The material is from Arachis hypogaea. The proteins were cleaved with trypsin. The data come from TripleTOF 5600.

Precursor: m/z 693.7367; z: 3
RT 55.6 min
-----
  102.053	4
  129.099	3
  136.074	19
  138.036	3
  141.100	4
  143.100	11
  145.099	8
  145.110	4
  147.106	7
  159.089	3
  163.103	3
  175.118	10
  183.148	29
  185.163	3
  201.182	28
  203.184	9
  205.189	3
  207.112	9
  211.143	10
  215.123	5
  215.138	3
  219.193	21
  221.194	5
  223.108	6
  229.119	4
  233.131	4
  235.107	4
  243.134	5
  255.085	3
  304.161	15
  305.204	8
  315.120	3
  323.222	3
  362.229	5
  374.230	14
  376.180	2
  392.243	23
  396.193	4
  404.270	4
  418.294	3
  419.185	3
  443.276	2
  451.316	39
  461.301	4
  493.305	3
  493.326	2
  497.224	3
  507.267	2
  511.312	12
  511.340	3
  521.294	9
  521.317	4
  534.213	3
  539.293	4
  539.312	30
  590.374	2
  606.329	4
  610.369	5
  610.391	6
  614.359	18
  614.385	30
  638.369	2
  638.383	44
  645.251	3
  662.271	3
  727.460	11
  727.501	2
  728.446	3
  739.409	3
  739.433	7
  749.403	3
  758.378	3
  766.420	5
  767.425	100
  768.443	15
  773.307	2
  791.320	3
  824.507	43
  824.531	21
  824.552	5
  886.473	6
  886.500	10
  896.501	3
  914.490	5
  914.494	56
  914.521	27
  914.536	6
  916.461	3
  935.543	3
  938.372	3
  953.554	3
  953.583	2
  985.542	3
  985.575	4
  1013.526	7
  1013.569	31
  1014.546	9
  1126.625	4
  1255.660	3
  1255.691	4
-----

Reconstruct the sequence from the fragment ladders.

The precursor ion (m/z 693.7367, charge 3+) has a neutral mass of 2078.188 Da.

Take water plus a proton (19.018) as the start and read the y series from the C-terminus:
y1 451.316: +432.298 = K(+304.21)
y2 614.385: +163.069 = Y
y3 727.460: +113.075 = L/I
y4 824.507: +97.047 = P
y5 953.554: +129.047 = E
MH+ exceeds the last y ion by 1125.64, corresponding to a gap (residues unknown)

From the N-terminus, the b series, with one proton (1.007) as its origin:
b1 392.243: +391.236 = S with the terminal +304.21
b2 539.312: +147.069 = F
b3 638.383: +99.071 = V
b4 767.425: +129.042 = E
b5 914.494: +147.069 = F
b6 1013.569: +99.075 = V
b8 1255.691: +242.122 = a gap consistent with E + L/I

Given the precursor mass, the b ion at 1013.569 and the y ion at 953.554 break bonds that are 113.08 apart: L/I

Peptide: [iTRAQ8plex]-SFVEFVLEPLYK[iTRAQ8plex] | calculated mass: 2078.191 Da. Note that the steps do not separate L from I.

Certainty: 99%
Peak identities:
b4 767.425
b5 914.494
b3 638.383
y4 824.507
y1 451.316
b6 1013.569
b2 539.312
y2 614.385
internal-PL-CO 183.148
b1 392.243
imm. Y 136.074
a2 511.312
y3 727.460
internal-PL 211.143
a5 886.500
b2-H2O 521.294
a4 739.433
a3 610.391
internal-LE 243.134
b7 1126.625
internal-VE 229.119
b8 1255.691
y5 953.554
internal-LE-CO 215.138
y5-H2O 935.543
b4-H2O 749.403